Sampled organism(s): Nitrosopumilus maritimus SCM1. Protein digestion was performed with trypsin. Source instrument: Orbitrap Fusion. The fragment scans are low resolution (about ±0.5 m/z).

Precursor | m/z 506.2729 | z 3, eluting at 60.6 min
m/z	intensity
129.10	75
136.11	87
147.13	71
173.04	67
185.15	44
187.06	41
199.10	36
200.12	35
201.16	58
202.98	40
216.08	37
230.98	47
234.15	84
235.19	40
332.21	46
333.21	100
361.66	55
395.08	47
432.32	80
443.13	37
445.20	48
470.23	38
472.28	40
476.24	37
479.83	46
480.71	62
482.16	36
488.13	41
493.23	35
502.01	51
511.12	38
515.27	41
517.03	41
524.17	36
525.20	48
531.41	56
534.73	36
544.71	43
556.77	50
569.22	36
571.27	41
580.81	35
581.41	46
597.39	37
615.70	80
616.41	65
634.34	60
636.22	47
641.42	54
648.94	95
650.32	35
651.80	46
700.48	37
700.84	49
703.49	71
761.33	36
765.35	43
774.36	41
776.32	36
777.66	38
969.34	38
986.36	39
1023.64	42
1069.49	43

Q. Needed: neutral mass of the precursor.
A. Neutral mass: 1515.797 Da; formula: (m/z − 1.00728) × 3.

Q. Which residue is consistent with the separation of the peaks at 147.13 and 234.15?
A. That is a gap of 87.02, so it matches serine (S) (residue mass 87.03).

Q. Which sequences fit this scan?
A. VQEHIDYTVVVSK (prob. 99%)

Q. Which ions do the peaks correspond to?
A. 147.13: y1, 234.15: y2, 333.21: y3, 432.32: y4, 531.41: y5, 1023.64: y9, 580.81: y10 2+, 361.66: b6 2+, 443.13: b7 2+, 129.10: y1-H2O, 136.11: immonium Y

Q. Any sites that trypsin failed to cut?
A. Missed cleavages: none.

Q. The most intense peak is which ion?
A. Peak at m/z 333.21, assigned y3: the last 3 residues (VSK), charge 1+.

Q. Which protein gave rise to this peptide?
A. Copper-binding protein (Nmar_1649, A9A1N0), residues 60 to 72.

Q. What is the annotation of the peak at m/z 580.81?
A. The signal at m/z 580.81 is annotated y10 2+: the last 10 residues (HIDYTVVVSK), charge 2+.